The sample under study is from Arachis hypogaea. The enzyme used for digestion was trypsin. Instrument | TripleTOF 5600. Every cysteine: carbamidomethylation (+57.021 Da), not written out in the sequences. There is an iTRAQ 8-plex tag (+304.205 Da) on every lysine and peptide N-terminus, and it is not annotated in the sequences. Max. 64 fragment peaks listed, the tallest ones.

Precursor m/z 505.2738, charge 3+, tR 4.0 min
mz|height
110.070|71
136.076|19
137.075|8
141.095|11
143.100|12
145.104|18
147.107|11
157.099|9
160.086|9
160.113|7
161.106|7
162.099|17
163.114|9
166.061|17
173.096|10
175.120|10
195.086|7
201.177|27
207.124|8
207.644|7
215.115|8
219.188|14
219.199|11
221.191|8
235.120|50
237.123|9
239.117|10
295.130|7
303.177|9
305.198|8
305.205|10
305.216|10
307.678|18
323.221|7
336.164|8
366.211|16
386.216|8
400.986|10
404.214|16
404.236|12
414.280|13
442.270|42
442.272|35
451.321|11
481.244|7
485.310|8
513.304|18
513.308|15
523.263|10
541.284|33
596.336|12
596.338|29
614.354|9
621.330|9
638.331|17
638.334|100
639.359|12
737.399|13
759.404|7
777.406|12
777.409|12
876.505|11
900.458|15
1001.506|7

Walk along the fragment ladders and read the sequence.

The 3+ precursor at m/z 505.2738 corresponds to a neutral mass of 1512.800 Da.

y series (read from the C-terminus; start 19.018, water plus a proton):
y1 175.120: +156.102 = R
y 303.177: +128.057 = a gap (could be Q, or A + G, in either order)
y 541.284: +238.107 = a gap (could be H + T, in either order)
y 638.334: +97.050 = P
y 737.399: +99.065 = V
y 900.458: +163.059 = Y
y 1001.506: +101.048 = T
From the last y ion to the intact peptide (MH+): 512.30 = a gap (could be A + H, after taking off the terminal +304.21, in either order)

From the N-terminus, the b series, with one proton (1.007) as its origin:
b1 442.272: +441.265 = H with the terminal +304.21
b2 513.308: +71.036 = A
b3 614.354: +101.046 = T
b4 777.409: +163.055 = Y

These steps get as far as HATYVP[gap 238.107][gap 128.057]R, leaving the gaps open.

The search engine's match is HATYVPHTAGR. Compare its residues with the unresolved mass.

238.107 = HT (calculated 238.107)
128.057 = AG (calculated 128.059)
Peptide mass: 1512.810 Da (calculated).

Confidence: 0.99
Interpreted peaks: y1 175.120 | y3 303.177 | y5 541.284 | y6 638.334 | y7 737.399 | y8 900.458 | y9 1001.506 | b1 442.272 | b2 513.308 | b3 614.354 | b3++ 307.678 | b4 777.409 | b5 876.505 | y2-NH3 215.115 | y4-H2O 386.216 | y5-H2O 523.263 | b3-H2O 596.338 | b4-H2O 759.404 | a1 414.280 | a2 485.310 | internal PH-CO 207.124 | internal PH 235.120 | internal PHT 336.164 | immonium H 110.070 | immonium Y 136.076